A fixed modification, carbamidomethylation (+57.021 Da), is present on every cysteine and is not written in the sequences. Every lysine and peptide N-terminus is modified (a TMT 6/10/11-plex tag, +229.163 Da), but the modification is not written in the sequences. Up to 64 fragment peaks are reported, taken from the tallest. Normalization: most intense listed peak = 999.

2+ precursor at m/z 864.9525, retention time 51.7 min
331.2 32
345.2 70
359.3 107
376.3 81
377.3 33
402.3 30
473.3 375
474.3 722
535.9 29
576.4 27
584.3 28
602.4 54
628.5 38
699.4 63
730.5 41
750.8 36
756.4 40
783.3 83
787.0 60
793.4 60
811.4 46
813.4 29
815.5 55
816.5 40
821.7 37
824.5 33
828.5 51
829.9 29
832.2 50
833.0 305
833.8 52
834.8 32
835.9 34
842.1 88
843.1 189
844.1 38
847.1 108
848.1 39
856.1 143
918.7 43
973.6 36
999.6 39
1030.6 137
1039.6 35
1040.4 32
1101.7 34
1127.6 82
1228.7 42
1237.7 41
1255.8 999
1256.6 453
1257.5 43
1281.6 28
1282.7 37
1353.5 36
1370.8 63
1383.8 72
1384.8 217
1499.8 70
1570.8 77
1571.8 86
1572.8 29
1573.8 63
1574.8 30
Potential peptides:
- EDPGAGGWQEPK, 0.99
Modifications: only the fixed ones
Chemical formula: C71[13C]8H119N17[15N]2O24
Theoretical neutral mass: 1727.8884 Da
Matched intensity: 51%
Protein's organism: Homo sapiens
Order taken from the database: P3-G4
Fragment annotation: 331.2: a1+, 359.3: b1+, 376.3: y1+, 473.3: y2+, 474.3: b2+, 602.4: y3+, 699.4: b5+, 730.5: y4+, 756.4: b6+, 813.4: b7+, 856.1: parent-H2O++, 973.6: y6+, 999.6: b8+, 1030.6: y7+, 1101.7: y8+, 1127.6: b9+, 1228.7: a10+, 1237.7: y10-H2O+, 1255.8: y10+, 1370.8: y11+

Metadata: The sample was obtained from Homo sapiens. The peptides result from digestion with trypsin. Fragmentation: CID; instrument: Orbitrap Fusion Lumos. Expect fragment mass errors of up to 0.5 m/z.